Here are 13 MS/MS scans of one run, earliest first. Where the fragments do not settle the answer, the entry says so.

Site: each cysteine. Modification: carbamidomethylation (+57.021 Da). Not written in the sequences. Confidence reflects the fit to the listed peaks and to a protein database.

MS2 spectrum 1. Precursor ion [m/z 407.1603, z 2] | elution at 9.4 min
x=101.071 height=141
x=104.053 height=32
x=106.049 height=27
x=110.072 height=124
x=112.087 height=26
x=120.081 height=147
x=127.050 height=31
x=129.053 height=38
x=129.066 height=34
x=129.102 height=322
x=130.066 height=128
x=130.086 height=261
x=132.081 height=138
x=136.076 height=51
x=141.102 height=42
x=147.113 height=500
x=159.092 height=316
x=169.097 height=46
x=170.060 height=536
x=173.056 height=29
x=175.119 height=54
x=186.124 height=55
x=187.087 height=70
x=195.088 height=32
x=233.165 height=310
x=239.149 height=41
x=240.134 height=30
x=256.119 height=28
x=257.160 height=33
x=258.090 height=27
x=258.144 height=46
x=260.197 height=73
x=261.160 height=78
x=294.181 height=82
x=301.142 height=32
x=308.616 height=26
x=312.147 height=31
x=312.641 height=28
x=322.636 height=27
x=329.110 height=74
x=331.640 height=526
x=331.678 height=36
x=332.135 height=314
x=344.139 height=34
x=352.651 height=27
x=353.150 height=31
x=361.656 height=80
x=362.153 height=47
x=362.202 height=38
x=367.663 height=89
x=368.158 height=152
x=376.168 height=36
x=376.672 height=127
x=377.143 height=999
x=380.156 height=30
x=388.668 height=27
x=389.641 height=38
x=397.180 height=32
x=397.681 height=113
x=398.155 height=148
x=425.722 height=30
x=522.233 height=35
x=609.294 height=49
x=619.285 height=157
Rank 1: unidentified
Precursor neutral mass: 812.306 Da

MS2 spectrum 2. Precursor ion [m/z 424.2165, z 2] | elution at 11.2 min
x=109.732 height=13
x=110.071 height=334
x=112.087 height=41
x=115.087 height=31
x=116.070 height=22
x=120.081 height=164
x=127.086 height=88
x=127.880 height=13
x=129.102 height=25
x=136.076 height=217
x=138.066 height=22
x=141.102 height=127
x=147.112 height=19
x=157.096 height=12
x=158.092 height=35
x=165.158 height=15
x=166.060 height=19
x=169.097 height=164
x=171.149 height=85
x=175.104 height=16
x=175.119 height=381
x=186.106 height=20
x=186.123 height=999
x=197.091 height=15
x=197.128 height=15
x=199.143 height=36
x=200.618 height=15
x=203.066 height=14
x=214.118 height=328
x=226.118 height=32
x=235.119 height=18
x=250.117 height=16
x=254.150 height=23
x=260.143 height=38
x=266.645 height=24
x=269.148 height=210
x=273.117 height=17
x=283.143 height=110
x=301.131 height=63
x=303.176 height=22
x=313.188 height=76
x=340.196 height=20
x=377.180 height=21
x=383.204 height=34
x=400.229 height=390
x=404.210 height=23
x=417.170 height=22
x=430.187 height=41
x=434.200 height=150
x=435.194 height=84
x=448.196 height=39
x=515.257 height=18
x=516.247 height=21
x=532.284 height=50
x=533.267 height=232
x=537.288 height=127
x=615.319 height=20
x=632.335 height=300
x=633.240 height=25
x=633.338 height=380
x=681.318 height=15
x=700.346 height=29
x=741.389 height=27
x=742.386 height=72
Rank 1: no reliable match
Precursor neutral mass: 846.418 Da
Several fragments fit a peptide of similar m/z: NVVVGSDR, 2+, precursor 423.23. Ions: 175.12 y1; 214.12 b2; 313.19 b3; 377.18 y3; 434.20 y4; 533.27 y5; 632.34 y6

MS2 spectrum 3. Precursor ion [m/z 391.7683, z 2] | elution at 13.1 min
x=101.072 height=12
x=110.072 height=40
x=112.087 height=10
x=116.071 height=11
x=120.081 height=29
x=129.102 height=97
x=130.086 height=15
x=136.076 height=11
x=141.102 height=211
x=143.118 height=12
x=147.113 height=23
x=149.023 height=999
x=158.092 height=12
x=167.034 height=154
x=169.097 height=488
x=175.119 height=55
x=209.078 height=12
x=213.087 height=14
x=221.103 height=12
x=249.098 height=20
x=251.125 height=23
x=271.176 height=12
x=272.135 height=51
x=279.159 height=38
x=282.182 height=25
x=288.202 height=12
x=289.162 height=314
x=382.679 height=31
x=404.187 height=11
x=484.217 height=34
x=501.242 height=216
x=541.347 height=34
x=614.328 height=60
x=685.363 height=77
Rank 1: KLPGVIR
Match probability: 45%
Next best: -
Precursor neutral mass: 781.522 Da
Fragment annotation: 175.12 y1; 288.20 y2; 541.35 y5; 271.18 y5²⁺; 158.09 y1-NH3; 112.09 imm R-NH3

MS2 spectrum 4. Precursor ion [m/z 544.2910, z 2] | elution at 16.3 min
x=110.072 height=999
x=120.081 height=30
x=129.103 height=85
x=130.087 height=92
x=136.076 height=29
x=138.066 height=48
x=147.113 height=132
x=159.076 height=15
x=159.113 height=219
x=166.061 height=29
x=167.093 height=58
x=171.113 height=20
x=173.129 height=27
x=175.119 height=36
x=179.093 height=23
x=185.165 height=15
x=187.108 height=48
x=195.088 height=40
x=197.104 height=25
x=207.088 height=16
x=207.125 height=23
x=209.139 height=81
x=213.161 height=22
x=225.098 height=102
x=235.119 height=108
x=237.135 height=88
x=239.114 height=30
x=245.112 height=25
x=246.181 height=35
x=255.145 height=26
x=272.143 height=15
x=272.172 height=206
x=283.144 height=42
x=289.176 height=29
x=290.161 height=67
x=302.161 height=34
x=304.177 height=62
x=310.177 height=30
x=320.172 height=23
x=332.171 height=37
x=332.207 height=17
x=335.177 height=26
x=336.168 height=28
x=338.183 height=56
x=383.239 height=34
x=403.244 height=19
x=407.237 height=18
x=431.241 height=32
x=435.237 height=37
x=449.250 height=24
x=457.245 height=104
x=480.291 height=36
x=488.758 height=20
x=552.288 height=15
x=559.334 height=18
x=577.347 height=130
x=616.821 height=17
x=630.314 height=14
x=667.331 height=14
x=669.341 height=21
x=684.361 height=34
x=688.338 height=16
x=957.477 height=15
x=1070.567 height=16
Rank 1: no peptide assigned
Precursor neutral mass: 1086.567 Da
Several fragments fit a peptide of similar m/z: HSLPPHPTHVLGEGHPPHVK, 4+, precursor 544.04. Ions: 147.11 y1; 225.10 b2; 246.18 y2; 338.18 b3; 383.24 y3; 435.24 b4; 480.29 y4; 577.35 y5

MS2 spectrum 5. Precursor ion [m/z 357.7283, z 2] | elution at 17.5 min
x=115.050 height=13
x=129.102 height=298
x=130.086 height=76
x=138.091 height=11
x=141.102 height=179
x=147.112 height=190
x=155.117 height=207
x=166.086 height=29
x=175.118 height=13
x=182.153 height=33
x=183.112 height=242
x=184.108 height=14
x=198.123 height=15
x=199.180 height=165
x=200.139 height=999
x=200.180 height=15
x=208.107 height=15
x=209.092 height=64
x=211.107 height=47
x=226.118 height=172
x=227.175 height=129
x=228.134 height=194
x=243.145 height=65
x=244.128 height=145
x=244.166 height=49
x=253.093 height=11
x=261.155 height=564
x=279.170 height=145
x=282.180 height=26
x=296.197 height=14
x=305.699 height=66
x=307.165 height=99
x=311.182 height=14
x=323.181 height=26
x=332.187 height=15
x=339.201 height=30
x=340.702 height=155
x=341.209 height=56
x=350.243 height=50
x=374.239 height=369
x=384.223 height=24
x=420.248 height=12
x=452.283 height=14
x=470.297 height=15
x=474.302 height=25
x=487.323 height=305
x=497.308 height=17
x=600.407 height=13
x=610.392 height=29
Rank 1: NLVGLAK
Match probability: 80%
Next best: -
Precursor neutral mass: 713.442 Da
Fragment annotation: 147.11 y1; 487.32 y5; 244.17 y5²⁺; 600.41 y6; 228.13 b2; 384.22 b4; 497.31 b5; 129.10 y1-H2O; 130.09 y1-NH3; 470.30 y5-NH3; 211.11 b2-NH3; 200.14 a2

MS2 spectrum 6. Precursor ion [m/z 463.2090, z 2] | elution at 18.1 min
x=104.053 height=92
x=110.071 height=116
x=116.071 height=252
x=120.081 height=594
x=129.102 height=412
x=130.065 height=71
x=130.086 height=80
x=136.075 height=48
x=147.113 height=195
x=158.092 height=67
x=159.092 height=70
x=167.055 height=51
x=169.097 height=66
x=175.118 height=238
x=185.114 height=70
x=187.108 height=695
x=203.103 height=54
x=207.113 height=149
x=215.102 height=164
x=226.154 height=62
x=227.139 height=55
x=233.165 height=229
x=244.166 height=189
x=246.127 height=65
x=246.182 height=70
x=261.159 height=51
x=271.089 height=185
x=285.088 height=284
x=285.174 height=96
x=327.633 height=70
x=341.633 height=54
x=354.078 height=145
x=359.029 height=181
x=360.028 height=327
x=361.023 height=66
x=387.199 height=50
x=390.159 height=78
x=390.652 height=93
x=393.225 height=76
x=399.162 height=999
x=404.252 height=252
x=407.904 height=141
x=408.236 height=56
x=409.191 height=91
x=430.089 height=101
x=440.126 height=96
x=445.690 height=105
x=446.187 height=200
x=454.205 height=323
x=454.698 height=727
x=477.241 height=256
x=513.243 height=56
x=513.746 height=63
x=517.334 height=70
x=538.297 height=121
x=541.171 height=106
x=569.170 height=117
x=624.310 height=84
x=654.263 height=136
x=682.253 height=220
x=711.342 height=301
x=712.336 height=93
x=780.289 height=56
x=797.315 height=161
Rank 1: none found
Precursor neutral mass: 924.403 Da

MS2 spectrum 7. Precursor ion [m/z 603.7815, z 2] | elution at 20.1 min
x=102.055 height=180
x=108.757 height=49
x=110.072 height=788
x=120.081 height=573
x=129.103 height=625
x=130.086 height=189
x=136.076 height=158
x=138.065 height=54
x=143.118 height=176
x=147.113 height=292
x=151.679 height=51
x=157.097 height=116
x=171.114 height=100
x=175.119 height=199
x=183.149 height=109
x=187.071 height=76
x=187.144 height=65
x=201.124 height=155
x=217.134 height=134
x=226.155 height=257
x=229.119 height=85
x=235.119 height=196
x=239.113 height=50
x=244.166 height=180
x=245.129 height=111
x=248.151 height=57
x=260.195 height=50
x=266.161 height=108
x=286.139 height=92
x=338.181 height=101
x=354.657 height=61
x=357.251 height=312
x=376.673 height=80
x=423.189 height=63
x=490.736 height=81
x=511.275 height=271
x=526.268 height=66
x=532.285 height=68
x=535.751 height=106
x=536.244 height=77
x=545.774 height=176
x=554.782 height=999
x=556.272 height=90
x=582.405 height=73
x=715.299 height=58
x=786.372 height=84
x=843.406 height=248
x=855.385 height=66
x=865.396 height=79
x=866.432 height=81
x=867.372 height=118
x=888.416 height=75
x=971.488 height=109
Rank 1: no confident match
Precursor neutral mass: 1205.548 Da

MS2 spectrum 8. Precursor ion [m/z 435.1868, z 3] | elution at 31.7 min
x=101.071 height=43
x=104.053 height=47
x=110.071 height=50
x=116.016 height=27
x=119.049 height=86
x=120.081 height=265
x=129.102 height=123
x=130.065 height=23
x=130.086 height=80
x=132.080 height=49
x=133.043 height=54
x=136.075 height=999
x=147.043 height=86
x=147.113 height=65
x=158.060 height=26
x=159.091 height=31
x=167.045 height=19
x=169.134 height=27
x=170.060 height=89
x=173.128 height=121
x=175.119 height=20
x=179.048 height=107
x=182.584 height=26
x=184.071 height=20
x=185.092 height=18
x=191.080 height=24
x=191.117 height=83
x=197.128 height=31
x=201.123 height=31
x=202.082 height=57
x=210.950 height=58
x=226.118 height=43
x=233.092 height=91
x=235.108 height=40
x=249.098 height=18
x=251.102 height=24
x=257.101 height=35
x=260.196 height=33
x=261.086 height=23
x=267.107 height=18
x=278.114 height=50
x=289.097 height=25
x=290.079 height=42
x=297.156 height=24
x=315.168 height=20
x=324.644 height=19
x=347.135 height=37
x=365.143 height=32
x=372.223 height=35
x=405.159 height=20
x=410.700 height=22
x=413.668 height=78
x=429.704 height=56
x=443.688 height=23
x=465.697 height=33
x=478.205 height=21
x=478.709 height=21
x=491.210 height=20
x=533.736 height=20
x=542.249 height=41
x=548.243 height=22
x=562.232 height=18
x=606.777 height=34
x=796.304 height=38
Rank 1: unassigned
Precursor neutral mass: 1302.539 Da

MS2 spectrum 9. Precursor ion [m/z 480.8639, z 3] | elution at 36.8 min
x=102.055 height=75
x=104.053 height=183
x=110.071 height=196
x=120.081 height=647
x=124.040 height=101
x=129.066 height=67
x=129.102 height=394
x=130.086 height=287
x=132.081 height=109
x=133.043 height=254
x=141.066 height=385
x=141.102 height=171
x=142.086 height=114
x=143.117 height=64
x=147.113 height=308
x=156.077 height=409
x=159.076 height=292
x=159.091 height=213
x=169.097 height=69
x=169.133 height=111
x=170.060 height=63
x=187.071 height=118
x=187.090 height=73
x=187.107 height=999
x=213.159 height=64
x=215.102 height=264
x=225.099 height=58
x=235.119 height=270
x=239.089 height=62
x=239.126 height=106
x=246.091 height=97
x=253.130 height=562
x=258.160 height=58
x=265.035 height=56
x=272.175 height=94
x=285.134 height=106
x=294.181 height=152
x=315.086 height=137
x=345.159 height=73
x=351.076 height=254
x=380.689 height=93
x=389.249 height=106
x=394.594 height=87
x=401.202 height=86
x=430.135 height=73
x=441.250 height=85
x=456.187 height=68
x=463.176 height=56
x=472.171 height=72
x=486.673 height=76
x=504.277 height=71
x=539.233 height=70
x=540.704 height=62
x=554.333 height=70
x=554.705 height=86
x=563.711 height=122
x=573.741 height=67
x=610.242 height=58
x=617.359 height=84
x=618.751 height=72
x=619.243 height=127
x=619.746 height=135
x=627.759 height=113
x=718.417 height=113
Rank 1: unidentified
Precursor neutral mass: 1439.570 Da

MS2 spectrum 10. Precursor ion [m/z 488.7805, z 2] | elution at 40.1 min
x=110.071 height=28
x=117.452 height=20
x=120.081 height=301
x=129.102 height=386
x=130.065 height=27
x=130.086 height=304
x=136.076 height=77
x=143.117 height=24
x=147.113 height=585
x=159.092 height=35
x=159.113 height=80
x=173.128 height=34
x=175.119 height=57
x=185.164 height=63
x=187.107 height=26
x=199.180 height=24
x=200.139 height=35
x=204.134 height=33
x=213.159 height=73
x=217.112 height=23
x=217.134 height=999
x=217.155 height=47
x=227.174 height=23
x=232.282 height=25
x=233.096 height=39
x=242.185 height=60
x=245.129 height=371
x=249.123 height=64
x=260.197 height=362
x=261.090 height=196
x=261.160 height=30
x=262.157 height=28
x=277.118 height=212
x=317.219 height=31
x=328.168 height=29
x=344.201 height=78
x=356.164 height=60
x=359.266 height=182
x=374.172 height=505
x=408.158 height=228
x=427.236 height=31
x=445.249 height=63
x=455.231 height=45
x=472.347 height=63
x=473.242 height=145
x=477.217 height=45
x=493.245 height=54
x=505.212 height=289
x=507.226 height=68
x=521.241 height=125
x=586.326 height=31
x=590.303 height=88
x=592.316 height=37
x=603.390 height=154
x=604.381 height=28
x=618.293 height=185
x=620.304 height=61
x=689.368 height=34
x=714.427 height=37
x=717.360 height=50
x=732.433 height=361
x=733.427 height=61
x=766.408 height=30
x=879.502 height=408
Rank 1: unknown
Precursor neutral mass: 975.546 Da

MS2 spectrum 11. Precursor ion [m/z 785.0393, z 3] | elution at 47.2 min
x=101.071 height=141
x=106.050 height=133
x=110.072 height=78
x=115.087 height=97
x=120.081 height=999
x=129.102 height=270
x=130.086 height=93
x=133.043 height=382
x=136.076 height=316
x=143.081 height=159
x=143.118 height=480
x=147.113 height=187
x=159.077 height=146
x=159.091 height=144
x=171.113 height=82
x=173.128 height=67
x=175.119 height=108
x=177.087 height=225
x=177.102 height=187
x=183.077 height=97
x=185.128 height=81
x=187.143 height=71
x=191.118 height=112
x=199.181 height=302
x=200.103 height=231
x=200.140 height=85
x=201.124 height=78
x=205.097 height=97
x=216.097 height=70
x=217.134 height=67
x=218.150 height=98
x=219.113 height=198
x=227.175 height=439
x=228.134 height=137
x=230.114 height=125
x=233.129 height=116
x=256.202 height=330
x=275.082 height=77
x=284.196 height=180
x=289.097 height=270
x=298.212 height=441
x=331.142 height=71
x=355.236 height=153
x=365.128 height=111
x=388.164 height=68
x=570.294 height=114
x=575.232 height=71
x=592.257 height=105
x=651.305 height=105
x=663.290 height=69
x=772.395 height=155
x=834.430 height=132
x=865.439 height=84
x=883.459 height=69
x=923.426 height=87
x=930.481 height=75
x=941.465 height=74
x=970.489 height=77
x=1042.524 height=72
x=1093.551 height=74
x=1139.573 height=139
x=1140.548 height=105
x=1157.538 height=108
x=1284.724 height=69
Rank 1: unassigned
Precursor neutral mass: 2352.096 Da

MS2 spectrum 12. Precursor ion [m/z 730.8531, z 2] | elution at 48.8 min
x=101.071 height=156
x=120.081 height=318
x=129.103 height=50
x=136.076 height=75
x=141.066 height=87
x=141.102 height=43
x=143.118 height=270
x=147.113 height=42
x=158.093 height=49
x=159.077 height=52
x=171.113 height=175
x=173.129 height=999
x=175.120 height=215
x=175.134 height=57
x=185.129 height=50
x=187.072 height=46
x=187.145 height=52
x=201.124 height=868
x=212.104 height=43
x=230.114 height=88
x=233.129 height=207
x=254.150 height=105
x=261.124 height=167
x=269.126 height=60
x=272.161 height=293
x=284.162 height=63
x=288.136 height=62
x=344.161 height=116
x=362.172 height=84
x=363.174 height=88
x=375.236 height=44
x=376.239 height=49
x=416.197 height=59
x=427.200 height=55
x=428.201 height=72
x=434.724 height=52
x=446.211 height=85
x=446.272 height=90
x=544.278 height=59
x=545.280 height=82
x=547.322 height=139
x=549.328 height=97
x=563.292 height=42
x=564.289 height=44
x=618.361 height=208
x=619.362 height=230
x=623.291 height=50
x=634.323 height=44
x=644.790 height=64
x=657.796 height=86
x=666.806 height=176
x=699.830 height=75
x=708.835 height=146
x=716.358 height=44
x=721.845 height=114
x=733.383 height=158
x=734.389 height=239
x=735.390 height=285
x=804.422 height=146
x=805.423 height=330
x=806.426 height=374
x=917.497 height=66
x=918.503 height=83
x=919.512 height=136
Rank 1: no peptide assigned
Precursor neutral mass: 1459.692 Da

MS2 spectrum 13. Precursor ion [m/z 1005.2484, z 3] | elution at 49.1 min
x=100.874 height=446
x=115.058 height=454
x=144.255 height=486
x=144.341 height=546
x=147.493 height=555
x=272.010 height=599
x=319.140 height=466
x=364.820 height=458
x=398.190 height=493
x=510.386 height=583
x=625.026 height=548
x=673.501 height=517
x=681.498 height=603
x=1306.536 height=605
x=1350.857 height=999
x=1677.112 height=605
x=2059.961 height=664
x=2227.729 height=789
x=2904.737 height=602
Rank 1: unassigned
Precursor neutral mass: 3012.723 Da

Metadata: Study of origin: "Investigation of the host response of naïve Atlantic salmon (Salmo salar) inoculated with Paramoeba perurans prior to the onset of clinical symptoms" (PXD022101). The sample comes from Salmo salar. Naive Atlantic salmon were challenged with the amoeba Paramoeba perurans, the cause of amoebic gill disease, and gill and serum were sampled from unchallenged controls and at 2, 3, 4, 7, 9, 11 and 14 days post-inoculation (four fish per timepoint). Label-free proteomics compared each timepoint with naive controls to characterise the early host immune response. This deposit holds serum runs only. Sample details: material: blood serum. Digest: trypsin. The measurements used Q Exactive as the mass spectrometer and HCD for fragmentation.